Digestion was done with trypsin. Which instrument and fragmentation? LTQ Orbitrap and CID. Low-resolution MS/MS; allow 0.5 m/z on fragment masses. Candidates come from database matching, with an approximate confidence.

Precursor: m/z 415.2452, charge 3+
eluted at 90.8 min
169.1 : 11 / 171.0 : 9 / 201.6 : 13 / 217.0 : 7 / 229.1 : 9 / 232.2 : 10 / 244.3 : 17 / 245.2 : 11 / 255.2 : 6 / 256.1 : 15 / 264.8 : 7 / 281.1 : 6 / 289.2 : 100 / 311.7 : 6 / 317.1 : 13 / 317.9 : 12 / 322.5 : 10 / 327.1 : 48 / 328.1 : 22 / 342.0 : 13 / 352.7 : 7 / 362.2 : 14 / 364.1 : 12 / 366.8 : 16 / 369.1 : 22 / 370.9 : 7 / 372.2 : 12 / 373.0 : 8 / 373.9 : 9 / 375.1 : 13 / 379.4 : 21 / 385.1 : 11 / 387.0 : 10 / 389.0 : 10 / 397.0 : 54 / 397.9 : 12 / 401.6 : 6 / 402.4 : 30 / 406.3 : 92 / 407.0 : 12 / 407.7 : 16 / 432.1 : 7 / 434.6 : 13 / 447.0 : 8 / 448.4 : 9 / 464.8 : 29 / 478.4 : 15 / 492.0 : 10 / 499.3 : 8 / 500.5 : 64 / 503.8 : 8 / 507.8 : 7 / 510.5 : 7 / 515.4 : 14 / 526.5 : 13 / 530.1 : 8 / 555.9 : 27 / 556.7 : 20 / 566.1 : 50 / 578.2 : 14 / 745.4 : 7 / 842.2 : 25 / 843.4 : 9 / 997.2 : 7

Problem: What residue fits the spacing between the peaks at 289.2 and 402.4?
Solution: A residue mass of 113.1, that of leucine or isoleucine (L/I), matches the observed gap of 113.2.

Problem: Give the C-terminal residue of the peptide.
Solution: Residue: arginine (R).

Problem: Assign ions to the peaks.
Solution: y3 at 289.2 | y10 2+ at 500.5 | y11 2+ at 566.1 | y4 at 402.4 | b9 2+ at 478.4 | y5 at 515.4 | b11-H2O 2+ at 526.5 | y2 at 232.2 | y7 2+ at 322.5

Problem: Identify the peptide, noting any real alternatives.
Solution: LMDKIAGLLGGR [99%]

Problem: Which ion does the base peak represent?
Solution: The ion y3 gives the peak at m/z 289.2; it corresponds to the last 3 residues (GGR), charge 1+.

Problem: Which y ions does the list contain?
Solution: y2, y3, y4, y5, y7, y10 and y11.